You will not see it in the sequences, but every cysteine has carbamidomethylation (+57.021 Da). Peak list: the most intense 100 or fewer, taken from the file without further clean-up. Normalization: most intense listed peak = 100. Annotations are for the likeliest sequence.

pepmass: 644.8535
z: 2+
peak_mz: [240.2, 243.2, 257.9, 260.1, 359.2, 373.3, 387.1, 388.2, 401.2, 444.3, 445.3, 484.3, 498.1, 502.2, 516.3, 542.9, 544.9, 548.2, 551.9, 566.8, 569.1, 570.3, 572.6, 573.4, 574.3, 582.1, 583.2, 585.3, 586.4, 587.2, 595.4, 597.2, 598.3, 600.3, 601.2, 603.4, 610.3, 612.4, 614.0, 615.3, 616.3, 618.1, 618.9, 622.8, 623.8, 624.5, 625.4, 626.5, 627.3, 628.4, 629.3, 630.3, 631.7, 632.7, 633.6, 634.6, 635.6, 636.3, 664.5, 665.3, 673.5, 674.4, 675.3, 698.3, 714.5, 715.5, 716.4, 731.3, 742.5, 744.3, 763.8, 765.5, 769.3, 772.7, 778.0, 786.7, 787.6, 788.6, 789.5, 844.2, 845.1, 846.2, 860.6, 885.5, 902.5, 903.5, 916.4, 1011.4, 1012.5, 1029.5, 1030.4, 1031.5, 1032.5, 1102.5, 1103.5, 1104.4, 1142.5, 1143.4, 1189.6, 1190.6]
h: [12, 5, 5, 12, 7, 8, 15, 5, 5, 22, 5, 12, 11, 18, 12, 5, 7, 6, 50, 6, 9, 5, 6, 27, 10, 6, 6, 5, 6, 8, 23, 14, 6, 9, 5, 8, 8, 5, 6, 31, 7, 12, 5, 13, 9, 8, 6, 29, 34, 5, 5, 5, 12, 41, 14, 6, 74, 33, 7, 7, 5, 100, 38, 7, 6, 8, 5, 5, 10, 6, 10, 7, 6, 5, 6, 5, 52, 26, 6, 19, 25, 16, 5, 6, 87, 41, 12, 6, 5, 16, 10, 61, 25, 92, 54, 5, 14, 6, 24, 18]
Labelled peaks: [(260.1, "y2"), (373.3, "y3"), (444.3, "y4"), (573.4, "y5"), (674.4, "y6"), (787.6, "y7"), (902.5, "y8"), (1031.5, "y9"), (516.3, "y9++"), (1102.5, "y10"), (551.9, "y10++"), (1189.6, "y11"), (595.4, "y11++"), (387.1, "b4"), (502.2, "b5"), (615.3, "b6"), (916.4, "b9"), (1029.5, "b10"), (1142.5, "b11"), (243.2, "y2-NH3"), (885.5, "y8-NH3"), (240.2, "b3-H2O"), (484.3, "b5-H2O"), (597.2, "b6-H2O"), (698.3, "b7-H2O"), (1011.4, "b10-H2O"), (359.2, "a4"), (635.6, "precursor-H2O++"), (388.2, "b4 isotope"), (445.3, "y4 isotope"), (574.3, "y5 isotope"), (598.3, "b6-H2O isotope"), (616.3, "b6 isotope"), (675.3, "y6 isotope"), (788.6, "y7 isotope"), (903.5, "y8 isotope"), (1030.4, "b10 isotope"), (1032.5, "y9 isotope"), (1103.5, "y10 isotope"), (1143.4, "b11 isotope"), (1190.6, "y11 isotope")]
Best hit: VSAEDITEALLK (confident, 99%)
Modified residues: none | Chemical formula: C56H97N13O21 | Species: Ceratopteris richardii | Precursor neutral mass: 1287.692 Da | Specificity: one end was not made by the enzyme | Order not shown by the fragments: none

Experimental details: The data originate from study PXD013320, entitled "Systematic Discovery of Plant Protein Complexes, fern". organism=Ceratopteris richardii. Recorded for this sample: run type: fraction series; material: frond extract; extract: native extract, size exclusion chromatography. The digestion used trypsin. Measurements were performed with Orbitrap Fusion as the instrument. The fragment scans are low resolution (about ±0.5 m/z).